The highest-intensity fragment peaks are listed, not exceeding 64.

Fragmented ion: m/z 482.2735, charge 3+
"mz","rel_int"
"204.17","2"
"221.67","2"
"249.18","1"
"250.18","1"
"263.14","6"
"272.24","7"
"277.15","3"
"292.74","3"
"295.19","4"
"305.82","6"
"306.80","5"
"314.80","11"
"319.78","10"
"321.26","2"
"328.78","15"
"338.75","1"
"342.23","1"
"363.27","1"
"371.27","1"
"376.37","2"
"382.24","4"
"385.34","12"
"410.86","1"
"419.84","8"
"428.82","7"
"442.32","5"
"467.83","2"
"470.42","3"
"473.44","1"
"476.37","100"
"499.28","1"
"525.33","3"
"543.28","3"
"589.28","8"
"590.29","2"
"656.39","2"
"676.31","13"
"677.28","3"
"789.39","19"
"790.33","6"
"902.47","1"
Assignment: [TMTpro]-HTILSPWMR
Confidence: 0.99
Elemental formula: C60[13C]7H106N16[15N]2O15S
Calculated monoisotopic mass: 1443.7981 Da
Precursor error: +0.4 ppm
Bond coverage: 5 of 8
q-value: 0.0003
Order taken from the database: P6-R9
Ion assignments: 272.24 b2^2+, 295.19 y4^2+, 319.78 b3-H2O^2+, 328.78 b3^2+, 376.37 b4-H2O^2+, 385.34 b4^2+, 419.84 b5-H2O^2+, 428.82 b5^2+, 442.32 b1, 476.37 p-H2O^3+, 525.33 b2-H2O, 543.28 b2, 589.28 y4, 590.29 y4 13C, 656.39 b3, 676.31 y5, 677.28 y5 13C, 789.39 y6, 790.33 y6 13C, 902.47 y7

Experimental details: The sample was obtained from Homo sapiens. Sample details: strain: neuroblastoma cell line expressing inducible ALK-BirA*; material: cells; extract: streptavidin pull-down of biotinylated proteins. Digestion was done with trypsin. Acquisition details: instrument Orbitrap Fusion Lumos, fragmentation CID. Fragment m/z values are accurate only to about 0.5.